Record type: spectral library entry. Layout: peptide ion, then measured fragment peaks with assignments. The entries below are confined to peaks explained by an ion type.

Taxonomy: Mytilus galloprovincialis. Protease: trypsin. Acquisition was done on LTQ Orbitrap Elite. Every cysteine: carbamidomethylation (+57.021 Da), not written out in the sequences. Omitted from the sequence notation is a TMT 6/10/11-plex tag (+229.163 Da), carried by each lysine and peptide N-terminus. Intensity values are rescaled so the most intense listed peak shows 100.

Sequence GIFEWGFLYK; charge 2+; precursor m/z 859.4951
120.081/23 = F immonium
159.093/11 = W immonium
230.172/100 = whole tag
259.198/7 = a1
287.193/56 = b1
372.283/51 = a2
376.278/22 = y1
391.179/7 = internal WGF
400.278/41 = b2
519.350/14 = a3
539.342/24 = y2
547.348/29 = b3
648.396/21 = a4
652.428/15 = y3
676.389/52 = b4
799.493/8 = y4
834.475/10 = a5
856.515/12 = y5
862.475/6 = b5
919.492/41 = b6
1038.568/8 = a7
1066.547/8 = b7
Estimated confidence: 99%

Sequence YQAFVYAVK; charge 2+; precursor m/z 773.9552
101.071/2 = Q immonium
120.081/5 = F immonium
136.076/7 = Y immonium
230.170/100 = whole tag
318.181/3 = internal AFV
334.175/3 = internal VYA
347.171/7 = internal QAF
365.238/23 = a1
376.276/27 = y1
393.233/26 = b1
410.207/2 = internal FVY
446.239/2 = internal QAFV
475.343/11 = y2
493.297/9 = a2
521.292/33 = b2
546.381/18 = y3
564.333/11 = a3
592.329/38 = b3
709.444/21 = y4
711.401/15 = a4
739.397/44 = b4
808.506/3 = y5
810.471/9 = a5
838.465/23 = b5
955.574/4 = y6
1001.530/13 = b6
1072.569/6 = b7
Estimated confidence: 99%

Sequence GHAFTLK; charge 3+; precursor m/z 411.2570
110.071/8 = H immonium
120.081/38 = F immonium
191.118/3 = internal AF-CO
219.113/1 = internal AF
230.170/16 = whole tag
259.197/3 = a1
287.192/16 = b1
376.276/31 = y1
396.256/78 = a2
424.251/100 = b2
467.292/13 = a3
489.360/21 = y2
495.288/28 = b3
590.407/17 = y3
614.361/6 = a4
642.355/2 = b4
725.391/2 = b5-H2O
737.474/3 = y4
Estimated confidence: 99%